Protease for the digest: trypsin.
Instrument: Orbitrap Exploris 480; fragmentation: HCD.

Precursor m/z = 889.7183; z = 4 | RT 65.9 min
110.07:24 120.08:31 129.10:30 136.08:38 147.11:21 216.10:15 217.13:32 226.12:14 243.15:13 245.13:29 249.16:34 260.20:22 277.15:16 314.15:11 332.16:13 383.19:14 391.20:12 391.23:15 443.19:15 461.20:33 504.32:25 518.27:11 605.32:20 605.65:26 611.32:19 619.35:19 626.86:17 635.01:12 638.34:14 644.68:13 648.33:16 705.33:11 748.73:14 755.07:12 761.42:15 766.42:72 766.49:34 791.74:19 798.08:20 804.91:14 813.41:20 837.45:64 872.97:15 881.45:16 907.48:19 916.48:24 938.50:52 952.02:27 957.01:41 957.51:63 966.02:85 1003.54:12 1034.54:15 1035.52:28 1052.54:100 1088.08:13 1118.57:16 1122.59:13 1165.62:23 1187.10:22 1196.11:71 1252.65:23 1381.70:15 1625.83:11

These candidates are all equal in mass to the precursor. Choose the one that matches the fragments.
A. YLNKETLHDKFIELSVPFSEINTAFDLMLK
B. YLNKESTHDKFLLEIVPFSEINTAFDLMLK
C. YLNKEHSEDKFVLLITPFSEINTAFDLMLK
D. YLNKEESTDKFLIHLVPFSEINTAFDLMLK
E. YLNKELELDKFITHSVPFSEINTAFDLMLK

The answer is YLNKELELDKFITHSVPFSEINTAFDLMLK, option E. Matched b and y ions by option: 23 for A, 23 for B, 20 for C, 22 for D and 26 for E.

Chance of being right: 99%
Matched peaks:
110.07 imm. H
120.08 imm. F
129.10 y1-H2O+
136.08 imm. Y
147.11 y1+
216.10 internal-NT
217.13 internal-PF-CO
243.15 internal-NK
245.13 internal-PF
249.16 a2+
260.20 y2+
277.15 b2+
314.15 internal-PFS-H2O
332.16 internal-PFS
391.20 b3+
391.23 y3+
461.20 internal-PFSE
504.32 y4+
518.27 y9-NH3++
611.32 b15+++
619.35 y5+
648.33 b5+
761.42 b6+
766.42 y6+
804.91 y14-NH3++
813.41 y14++
837.45 y7+
872.97 b14++
907.48 b15-H2O++
916.48 b15++
938.50 y8+
957.01 b16-H2O++
957.51 b16-H2O++ isotope
966.02 b16++
1003.54 b8+
1034.54 y9-H2O+
1035.52 y9-NH3+
1052.54 y9+
1088.08 b18++
1118.57 b9+
1122.59 b19-H2O++
1165.62 y10+
1187.10 b20-H2O++
1196.11 b20++
1252.65 b21++
1381.70 y12+
1625.83 y14+